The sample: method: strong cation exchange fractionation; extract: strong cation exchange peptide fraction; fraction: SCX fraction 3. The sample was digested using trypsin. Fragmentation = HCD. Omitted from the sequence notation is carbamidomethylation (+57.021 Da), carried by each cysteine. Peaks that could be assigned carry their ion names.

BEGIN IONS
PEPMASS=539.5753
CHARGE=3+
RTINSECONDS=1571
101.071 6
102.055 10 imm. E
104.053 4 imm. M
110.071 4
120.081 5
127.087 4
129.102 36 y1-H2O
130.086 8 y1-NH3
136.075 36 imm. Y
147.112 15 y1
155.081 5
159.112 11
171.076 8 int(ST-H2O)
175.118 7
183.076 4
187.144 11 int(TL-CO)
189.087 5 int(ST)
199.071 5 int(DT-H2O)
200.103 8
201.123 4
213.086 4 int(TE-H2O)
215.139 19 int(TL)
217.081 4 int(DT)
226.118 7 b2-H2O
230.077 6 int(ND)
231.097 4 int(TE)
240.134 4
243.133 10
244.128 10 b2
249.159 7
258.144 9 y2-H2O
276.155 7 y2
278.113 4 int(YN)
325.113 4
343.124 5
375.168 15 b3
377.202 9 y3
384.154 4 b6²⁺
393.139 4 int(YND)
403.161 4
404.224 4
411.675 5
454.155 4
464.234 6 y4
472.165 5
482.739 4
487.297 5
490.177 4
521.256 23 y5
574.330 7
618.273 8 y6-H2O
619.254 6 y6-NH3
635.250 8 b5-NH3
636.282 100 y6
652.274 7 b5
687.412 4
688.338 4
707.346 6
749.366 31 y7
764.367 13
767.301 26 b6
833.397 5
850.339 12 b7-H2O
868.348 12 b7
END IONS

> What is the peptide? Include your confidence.
KDMYNDTLN[+0.9840]GSTEK
Posterior probability: 99%
Alternative assignments: none

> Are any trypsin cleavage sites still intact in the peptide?
1 (after K1).

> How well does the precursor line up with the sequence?
m/z calculated: 539.5751. Resulting error: +0.3 ppm.